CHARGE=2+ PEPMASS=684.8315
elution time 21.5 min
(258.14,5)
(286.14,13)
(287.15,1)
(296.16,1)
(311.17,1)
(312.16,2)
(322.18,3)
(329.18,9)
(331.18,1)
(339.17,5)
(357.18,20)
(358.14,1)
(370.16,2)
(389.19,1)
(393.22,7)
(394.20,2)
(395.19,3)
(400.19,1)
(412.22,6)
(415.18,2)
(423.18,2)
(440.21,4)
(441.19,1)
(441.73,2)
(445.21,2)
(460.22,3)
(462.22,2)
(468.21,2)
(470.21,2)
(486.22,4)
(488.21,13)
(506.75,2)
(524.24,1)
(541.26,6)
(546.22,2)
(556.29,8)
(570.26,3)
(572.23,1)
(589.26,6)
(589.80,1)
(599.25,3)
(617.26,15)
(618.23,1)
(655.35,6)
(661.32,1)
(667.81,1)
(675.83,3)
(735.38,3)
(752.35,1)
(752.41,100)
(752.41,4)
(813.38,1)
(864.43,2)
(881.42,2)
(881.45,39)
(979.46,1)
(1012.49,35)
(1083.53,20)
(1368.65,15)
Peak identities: 258.14 (a3), 286.14 (b3), 322.18 (y2), 329.18 (a4), 339.17 (b4-H2O), 357.18 (b4), 393.22 (y3), 445.21 (internal LAME), 460.22 (a5), 470.21 (b5-H2O), 488.21 (b5), 506.75 (y8++), 556.29 (y4), 589.26 (a6), 589.80 (y10-H2O++), 599.25 (b6-H2O), 617.26 (b6), 655.35 (y5), 675.83 (precursor-H2O++), 735.38 (y6-NH3), 752.41 (y6), 813.38 (b8), 864.43 (y7-NH3), 881.45 (y7), 1012.49 (y8), 1083.53 (y9), 1368.65 (precursor)
Rank 1: N[+0.9840]GLAMEPVYAFR
Reliability: 98%
Lower-ranked matches: none found
Mods: deamidation on N1; Chemical formula: C62H93N15O18S; Calculated mass: 1367.6544 Da; Share of listed intensity explained: 60%; Bonds covered: 8 of 11; Organism: Akkermansia muciniphila; Residues the ladder does not order: N1-L3, F11-R12

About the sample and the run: The sample is from Akkermansia muciniphila ATCC BAA-835. Experimental condition: strain: ATCC BAA-835; treatment: monoculture; medium: BHI base medium; material: cell pellet; time: 24 h. Digestion protease: trypsin. Spectra from timsTOF Pro.